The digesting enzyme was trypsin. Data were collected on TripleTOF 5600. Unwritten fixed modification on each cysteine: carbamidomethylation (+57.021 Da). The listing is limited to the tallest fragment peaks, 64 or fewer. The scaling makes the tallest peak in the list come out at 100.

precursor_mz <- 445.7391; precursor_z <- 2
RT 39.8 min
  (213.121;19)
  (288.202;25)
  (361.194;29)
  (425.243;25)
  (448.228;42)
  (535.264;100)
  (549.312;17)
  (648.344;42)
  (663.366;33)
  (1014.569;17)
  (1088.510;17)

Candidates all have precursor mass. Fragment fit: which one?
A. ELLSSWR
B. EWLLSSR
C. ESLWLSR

Answer: A
Compare the matched b and y ions: 4 for A, 0 for B and 0 for C.

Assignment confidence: firm
Marked peaks: y4 = 535.264, y5 = 648.344, y3 = 448.228, y2 = 361.194, b4-H2O = 425.243